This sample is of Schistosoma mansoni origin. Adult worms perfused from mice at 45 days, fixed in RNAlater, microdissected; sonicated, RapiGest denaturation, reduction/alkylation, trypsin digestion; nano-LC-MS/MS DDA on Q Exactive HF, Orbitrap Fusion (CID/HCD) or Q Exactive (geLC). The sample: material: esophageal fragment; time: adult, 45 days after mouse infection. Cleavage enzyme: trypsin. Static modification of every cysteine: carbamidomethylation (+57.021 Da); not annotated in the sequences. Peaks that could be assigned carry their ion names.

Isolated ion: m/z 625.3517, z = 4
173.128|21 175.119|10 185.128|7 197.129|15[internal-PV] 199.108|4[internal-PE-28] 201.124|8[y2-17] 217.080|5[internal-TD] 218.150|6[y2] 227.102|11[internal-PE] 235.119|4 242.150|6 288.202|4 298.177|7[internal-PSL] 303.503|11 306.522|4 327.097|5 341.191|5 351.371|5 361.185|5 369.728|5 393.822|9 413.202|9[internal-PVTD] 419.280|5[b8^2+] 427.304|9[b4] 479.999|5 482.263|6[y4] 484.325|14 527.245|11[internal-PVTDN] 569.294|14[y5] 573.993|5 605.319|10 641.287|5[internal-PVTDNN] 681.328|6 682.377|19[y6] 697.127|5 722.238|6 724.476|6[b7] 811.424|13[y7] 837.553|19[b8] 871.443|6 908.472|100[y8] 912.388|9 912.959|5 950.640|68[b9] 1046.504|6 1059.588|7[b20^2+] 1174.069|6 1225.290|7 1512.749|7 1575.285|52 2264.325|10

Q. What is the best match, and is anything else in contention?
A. KGIKPSLLIPVTDNNPEISTYAK 0.99

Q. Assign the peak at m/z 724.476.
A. The ion b7 gives the peak at m/z 724.476; it corresponds to the first 7 residues (KGIKPSL), charge 1+.

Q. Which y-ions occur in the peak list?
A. y2, y4, y5, y6, y7 and y8.